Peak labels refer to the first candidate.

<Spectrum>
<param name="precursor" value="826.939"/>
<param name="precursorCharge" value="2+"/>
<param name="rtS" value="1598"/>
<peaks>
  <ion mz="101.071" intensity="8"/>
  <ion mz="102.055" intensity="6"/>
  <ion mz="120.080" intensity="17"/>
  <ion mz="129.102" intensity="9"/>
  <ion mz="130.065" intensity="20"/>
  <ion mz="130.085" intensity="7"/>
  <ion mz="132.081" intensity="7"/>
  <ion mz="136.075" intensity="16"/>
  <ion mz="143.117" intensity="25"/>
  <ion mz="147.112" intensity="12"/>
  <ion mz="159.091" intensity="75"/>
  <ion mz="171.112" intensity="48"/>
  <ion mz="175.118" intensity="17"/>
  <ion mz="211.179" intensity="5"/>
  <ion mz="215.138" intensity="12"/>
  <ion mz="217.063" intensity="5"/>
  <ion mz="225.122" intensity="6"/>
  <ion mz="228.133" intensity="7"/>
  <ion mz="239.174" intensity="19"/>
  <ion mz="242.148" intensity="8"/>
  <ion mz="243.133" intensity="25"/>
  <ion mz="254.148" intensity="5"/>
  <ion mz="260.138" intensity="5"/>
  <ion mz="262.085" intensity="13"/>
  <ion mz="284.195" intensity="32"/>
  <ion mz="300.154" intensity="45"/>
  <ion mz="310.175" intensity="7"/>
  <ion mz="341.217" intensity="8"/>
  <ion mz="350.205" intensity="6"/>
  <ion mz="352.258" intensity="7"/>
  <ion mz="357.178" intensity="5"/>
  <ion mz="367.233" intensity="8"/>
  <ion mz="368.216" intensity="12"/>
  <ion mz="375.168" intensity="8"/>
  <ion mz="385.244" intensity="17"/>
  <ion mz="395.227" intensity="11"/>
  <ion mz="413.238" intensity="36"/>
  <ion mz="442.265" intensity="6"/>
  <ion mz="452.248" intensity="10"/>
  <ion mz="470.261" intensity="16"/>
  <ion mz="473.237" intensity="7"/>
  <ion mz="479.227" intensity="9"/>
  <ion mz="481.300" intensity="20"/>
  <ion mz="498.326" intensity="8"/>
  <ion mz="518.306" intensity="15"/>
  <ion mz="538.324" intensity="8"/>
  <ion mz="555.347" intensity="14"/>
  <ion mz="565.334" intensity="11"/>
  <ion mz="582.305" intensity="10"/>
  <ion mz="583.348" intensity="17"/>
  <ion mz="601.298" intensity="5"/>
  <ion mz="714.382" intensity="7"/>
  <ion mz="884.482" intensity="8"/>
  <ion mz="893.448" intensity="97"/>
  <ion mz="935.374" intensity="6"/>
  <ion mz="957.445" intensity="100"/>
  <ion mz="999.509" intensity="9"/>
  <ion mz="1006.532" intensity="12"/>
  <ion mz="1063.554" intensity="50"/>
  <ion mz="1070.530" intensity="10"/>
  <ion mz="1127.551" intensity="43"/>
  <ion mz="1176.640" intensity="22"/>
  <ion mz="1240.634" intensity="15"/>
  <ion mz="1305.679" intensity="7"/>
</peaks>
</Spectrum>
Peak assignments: 175.12 is y1 +R, 582.31 is y4 +MLY, 957.45 is y7 +PYD, 479.23 is y7^2, 1070.53 is y8 +L, 1127.55 is y9 +G, 1240.63 is y10 +L, 171.11 is b2 +IG, 284.20 is b3 +L, 413.24 is b4 +E, 583.35 is b6 +LG, 395.23 is b4-H2O, 565.33 is b6-H2O, 143.12 is a2, 385.24 is a4, 555.35 is a6, 300.15 is int. GLE, 102.06 is imm(E), 136.08 is imm(Y)
Peptide: IGLELGLPYDMLYR, 0.55; alternatively IGLELGLPYDM[Oxidation]LFR, 0.30
Likely interfering peptide: M[Oxidation]NIDTDTQWATWDGILQYYK (3+, m/z 826.71): 147.11 is y1, 262.09 is b2, 310.18 is y2, 375.17 is b3, 473.24 is y3, 601.30 is y4, 714.38 is y5, 884.48 is y7, 935.37 is b8, 999.51 is y8

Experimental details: The digest was prepared with trypsin. Acquired on Q Exactive HF with HCD.